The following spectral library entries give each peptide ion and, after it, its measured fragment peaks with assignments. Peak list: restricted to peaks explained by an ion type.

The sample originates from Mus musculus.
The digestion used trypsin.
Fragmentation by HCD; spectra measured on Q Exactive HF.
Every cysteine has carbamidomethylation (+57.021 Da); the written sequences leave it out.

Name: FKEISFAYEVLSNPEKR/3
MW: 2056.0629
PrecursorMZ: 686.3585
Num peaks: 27
120.0806 999 imm(F)
136.0753 633 imm(Y)
173.1274 223 internal-IS-CO
175.1186 305 y1
201.1227 203 internal-IS
207.1122 187 internal-SF-CO
212.1028 96 internal-NP
215.1390 212 internal-EI-CO
227.1022 108 internal-PE
235.1062 173 internal-SF
243.1343 96 internal-EI
276.1685 175 b2
293.1114 132 internal-YE
303.2122 254 y2
306.1428 137 internal-SFA
405.2121 179 b3
529.3071 380 y4
643.3516 201 y5
713.3524 106 y6-NH3
730.3802 752 y6
823.4324 126 b7
843.4661 626 y7
942.5330 364 y8
1071.5758 354 y9
1115.5282 132 b9
1234.6304 251 y10
1305.6875 126 y11
Probability: 99%

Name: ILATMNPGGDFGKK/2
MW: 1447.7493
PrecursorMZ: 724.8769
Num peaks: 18
120.0812 87 imm(F)
129.1019 394 y1-H2O
130.0857 56 y1-NH3
147.1127 96 y1
199.1797 809 a2
227.1746 560 b2
268.1639 97 internal-LAT-H2O
286.1740 74 internal-LAT
298.2101 117 b3
399.2605 71 b4
479.2935 222 y4
708.3569 81 y7
787.3980 57 y8-H2O
805.4133 999 y8
902.4321 73 y9-NH3
919.4556 342 y9
1151.5533 225 y11
1222.5813 377 y12
Probability: 99%

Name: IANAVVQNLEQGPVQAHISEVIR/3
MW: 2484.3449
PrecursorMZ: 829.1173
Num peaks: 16
157.1333 279 a2
175.1185 999 y1
185.1283 337 b2
257.1234 463 internal-ANA
285.1549 422 internal-NAV
299.1700 580 b3
356.1920 469 internal-QNL
370.2063 635 b4
603.3433 388 y5
716.4279 284 y6
853.4858 432 y7
924.5223 331 y8
950.9890 289 y17-NH3²⁺
1052.5717 319 b10
1305.7162 706 y12
1433.7677 323 b14
Probability: 99%

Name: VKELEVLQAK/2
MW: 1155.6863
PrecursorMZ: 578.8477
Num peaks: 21
129.1019 999 y1-H2O
130.0859 63 y1-NH3
147.1123 84 y1
218.1488 68 y2
228.1696 109 b2
328.1956 48 y3-H2O
329.1808 65 y3-NH3
339.2010 25 b3-H2O
341.2168 25 internal-VLQ
342.2003 56 internal-LEV
346.2059 62 y3
354.1646 19 internal-ELE-H2O
357.2121 69 b3
372.1724 60 internal-ELE
459.2898 98 y4
471.2403 29 internal-ELEV
529.3144 73 y9²⁺
558.3583 74 y5
687.4028 75 y6
800.4837 119 y7
929.5215 230 y8
Probability: 99%

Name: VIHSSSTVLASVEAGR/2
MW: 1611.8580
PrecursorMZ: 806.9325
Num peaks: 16
175.1188 318 y1
185.1642 154 a2
225.0966 673 internal-HS
303.1735 104 y3
350.2171 731 b3
506.2642 102 b5-H2O
618.3157 125 y6
689.3503 371 y7
691.8477 407 y14-H2O²⁺
700.8584 473 y14²⁺
802.4349 201 y8
1002.5601 133 y10
1089.5732 110 y11
1176.6041 641 y12
1263.6439 999 y13
1400.7141 112 y14
Probability: 99%